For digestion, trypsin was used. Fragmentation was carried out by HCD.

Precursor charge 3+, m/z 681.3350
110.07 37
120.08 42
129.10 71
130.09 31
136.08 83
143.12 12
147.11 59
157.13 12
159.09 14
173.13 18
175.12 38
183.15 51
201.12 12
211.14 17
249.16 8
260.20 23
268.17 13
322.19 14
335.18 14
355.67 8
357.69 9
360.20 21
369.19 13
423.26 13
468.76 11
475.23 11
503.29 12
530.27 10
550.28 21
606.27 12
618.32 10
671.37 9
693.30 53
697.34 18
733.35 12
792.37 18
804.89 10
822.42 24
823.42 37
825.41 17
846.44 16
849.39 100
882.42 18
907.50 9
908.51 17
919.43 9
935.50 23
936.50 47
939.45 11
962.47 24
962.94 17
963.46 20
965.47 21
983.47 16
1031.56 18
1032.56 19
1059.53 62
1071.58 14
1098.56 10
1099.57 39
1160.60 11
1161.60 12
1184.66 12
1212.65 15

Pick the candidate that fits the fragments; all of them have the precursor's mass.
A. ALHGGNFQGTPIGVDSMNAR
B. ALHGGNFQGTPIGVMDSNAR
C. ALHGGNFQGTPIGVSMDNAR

The answer is C, ALHGGNFQGTPIGVSMDNAR. How many b and y ions match? 14 for A, 14 for B and 16 for C.

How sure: 99%
Peak annotations: 110.07 = immonium H, 120.08 = immonium F, 157.13 = a2, 175.12 = y1, 268.17 = int(PIG), 322.19 = b3, 360.20 = y3, 475.23 = y4, 530.27 = y10 2+, 550.28 = b6, 606.27 = y5, 693.30 = y6, 697.34 = b7, 792.37 = y7, 825.41 = b8, 849.39 = y8, 882.42 = b9, 962.47 = y9, 965.47 = b10-H2O, 983.47 = b10, 1059.53 = y10